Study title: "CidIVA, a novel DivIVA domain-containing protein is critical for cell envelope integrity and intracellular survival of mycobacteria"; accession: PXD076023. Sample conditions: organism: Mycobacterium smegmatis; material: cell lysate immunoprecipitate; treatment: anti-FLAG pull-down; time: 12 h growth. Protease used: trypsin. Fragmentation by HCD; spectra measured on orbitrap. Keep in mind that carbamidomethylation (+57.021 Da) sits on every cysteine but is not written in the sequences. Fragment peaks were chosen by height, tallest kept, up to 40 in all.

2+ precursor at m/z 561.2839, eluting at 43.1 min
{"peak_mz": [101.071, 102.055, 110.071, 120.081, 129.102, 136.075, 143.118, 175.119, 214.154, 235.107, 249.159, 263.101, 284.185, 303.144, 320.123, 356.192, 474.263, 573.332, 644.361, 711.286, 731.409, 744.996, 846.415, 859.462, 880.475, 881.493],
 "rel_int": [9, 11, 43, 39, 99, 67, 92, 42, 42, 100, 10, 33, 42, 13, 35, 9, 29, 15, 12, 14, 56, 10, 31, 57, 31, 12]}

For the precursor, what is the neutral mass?
From (m/z − 1.00728) × 2 we get 1120.553 Da.

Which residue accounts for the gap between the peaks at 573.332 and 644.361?
The peaks are 71.029 apart, matching alanine (A) with residue mass 71.037.

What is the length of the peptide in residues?
Residues: 11.

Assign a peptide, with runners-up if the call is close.
DFGASAVTPTR
ID confidence: almost certain, 99%
Next best: none close

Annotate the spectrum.
235.107  a2
859.462  y9
731.409  y7
175.119  y1
120.081  imm F
320.123  b3
263.101  b2
474.263  y4
573.332  y5
644.361  y6
356.192  y3-NH3

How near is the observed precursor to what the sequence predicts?
Referenced to the computed m/z of 561.2829, the error is +1.7 ppm.